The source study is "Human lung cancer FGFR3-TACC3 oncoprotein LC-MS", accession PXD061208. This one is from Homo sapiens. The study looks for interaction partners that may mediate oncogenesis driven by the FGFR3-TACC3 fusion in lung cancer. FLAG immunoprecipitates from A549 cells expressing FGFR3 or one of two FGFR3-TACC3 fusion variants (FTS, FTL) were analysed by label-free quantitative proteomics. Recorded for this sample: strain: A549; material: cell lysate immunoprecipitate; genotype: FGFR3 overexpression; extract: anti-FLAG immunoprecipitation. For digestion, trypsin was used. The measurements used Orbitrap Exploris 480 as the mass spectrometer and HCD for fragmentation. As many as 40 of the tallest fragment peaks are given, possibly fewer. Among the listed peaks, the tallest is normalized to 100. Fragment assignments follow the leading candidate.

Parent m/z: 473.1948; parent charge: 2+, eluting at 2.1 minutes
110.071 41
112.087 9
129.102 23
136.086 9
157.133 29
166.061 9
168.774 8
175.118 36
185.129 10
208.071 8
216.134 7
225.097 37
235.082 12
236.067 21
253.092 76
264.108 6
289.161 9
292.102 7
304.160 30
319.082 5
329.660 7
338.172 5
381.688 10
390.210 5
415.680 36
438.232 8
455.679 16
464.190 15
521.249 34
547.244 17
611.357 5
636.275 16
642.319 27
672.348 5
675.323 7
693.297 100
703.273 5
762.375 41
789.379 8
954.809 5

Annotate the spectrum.
175.118 y1 +R
289.161 y2 +N
390.210 y3 +T
521.249 y4 +M
636.275 y5 +D
693.297 y6 +G
415.680 y7²⁺ +H
253.092 b2 +DH
235.082 b2-H2O
292.102 b3-H2O
225.097 a2
464.190 prec-H2O²⁺
110.071 imm(H)
112.087 imm(R-NH3)

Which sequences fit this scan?
DHGDMTNR [near certain]

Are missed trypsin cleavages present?
Zero.

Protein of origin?
Pre-mRNA-processing-splicing factor 8 (PRPF8, Q6P2Q9), residues 72 to 79.

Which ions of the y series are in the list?
y1, y2, y3, y4, y5, y6 and y7.

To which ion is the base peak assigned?
The ion observed at m/z 693.297 is y6. It represents the last 6 residues (GDMTNR), charge 1+.